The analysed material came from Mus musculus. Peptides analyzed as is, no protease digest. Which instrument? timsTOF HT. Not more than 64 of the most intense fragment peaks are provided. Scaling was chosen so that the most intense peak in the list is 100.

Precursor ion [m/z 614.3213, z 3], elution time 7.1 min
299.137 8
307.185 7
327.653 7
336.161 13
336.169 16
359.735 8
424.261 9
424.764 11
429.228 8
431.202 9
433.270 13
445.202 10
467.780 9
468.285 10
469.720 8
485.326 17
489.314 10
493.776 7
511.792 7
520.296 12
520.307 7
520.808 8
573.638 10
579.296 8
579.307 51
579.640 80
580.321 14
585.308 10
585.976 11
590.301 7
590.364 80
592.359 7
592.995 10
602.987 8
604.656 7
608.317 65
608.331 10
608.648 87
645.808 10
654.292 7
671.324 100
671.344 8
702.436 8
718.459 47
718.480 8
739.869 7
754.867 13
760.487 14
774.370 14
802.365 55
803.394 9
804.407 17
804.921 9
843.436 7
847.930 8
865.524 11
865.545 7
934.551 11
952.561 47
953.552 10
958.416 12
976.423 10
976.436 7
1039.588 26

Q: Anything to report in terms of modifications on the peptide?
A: None to report.

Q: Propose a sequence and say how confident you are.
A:
#1 RGSQAGGGMSSFKTRVKS - 99%

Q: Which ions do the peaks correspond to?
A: 299.14 = b7-NH3++, 327.65 = b8-NH3++, 336.16 = b8++, 359.74 = y6++, 424.26 = y7-H2O++, 429.23 = b4, 433.27 = y7++, 445.20 = b10++, 467.78 = y8-H2O++, 468.29 = y8-H2O++ iso1, 489.31 = y4, 511.79 = y9-NH3++, 520.30 = y9++, 590.36 = y5, 608.32 = parent-H2O+++, 608.65 = parent-NH3+++, 654.29 = b8-NH3, 671.32 = b8, 671.34 = y13++, 718.46 = y6, 754.87 = b15++, 774.37 = a9, 802.37 = b9, 804.41 = b16++, 865.52 = y7, 934.55 = y8-H2O, 952.56 = y8, 958.42 = b11-H2O, 976.42 = b11, 1039.59 = y9

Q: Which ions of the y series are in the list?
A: y4, y5, y6, y7, y8, y9 and y13.

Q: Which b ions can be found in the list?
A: b4, b8, b9, b10, b11, b15 and b16.